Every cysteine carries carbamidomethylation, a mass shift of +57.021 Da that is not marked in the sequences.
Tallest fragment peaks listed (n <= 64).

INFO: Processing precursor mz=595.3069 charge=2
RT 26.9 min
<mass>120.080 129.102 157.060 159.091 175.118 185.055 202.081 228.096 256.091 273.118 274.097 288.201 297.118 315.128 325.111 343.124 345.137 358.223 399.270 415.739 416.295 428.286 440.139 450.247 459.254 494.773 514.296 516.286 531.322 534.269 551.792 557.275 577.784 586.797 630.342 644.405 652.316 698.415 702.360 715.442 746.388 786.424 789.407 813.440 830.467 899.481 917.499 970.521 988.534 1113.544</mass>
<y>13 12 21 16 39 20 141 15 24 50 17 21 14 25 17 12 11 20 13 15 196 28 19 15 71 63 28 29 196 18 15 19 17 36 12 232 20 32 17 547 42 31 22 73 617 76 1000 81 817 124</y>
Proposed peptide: SNASDAIDKIR 65%; else SNASDALDKIR 35%
I/L variants: identical fragment masses.
Precursor neutral mass: 1188.599 Da
Interpreted peaks for the leading candidate: 175.12 y1 | 185.06 b2-NH3 | 202.08 b2 | 256.09 b3-NH3 | 273.12 b3 | 288.20 y2 | 343.12 b4-NH3 | 345.14 ASDA internal | 358.22 y6(2+) | 399.27 y3-NH3 | 415.74 y7(2+) | 416.30 y3 | 450.25 y8-H2O(2+) | 459.25 y8(2+) | 494.77 y9(2+) | 514.30 y4-NH3 | 531.32 y4 | 551.79 y10(2+) | 586.80 prec-NH3(2+) | 644.41 y5 | 698.42 y6-NH3 | 715.44 y6 | 813.44 y7-NH3 | 830.47 y7 | 899.48 y8-H2O | 917.50 y8 | 970.52 y9-H2O | 988.53 y9

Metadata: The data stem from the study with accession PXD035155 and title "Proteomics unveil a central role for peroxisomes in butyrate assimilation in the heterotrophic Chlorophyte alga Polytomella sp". Derived from Polytomella sp. SAG 198.80. Recorded for this sample: strain: SAG 198.80; material: cells; medium: HAP medium with acetate (1 gC/L); time: exponential growth phase. Proteins were digested with trypsin. Spectra from Q Exactive HF.